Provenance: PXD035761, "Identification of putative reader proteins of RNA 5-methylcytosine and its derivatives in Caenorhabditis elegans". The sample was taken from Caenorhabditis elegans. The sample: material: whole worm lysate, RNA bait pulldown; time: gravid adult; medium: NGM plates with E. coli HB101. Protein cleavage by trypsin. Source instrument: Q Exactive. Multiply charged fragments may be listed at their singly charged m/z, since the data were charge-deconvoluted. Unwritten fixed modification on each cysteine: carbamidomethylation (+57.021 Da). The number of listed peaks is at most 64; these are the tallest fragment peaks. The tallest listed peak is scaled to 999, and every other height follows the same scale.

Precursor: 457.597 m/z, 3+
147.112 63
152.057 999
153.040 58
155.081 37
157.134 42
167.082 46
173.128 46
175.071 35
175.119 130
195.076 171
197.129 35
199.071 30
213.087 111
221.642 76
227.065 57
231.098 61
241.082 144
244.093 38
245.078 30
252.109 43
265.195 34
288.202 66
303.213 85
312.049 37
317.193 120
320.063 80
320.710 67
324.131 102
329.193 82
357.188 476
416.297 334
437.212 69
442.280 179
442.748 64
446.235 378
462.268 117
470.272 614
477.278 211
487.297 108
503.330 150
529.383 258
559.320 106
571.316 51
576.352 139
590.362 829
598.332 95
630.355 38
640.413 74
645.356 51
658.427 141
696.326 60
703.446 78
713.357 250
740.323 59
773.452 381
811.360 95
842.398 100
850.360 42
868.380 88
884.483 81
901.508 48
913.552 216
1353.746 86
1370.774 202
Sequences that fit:
  REAIQDEILRK | 99%
Intensity explained: 40%
Bond coverage: 8 of 10
Source protein: Piwi domain-containing protein (csr-1, H2KZD5)
Organism: Caenorhabditis elegans
Neutral mass: 1369.769 Da
Fragment assignments:
y1	147.112
y4^2+	265.195
y2	303.213
y5-H2O^2+	320.710
a3	329.193
b3	357.188
y3	416.297
a4	442.280
y7-NH3^2+	442.748
b4	470.272
y4	529.383
b5	598.332
y5-H2O	640.413
y5	658.427
b6-NH3	696.326
b6	713.357
y6	773.452
b7	842.398
y7-NH3	884.483
y7	901.508
precursor	1370.774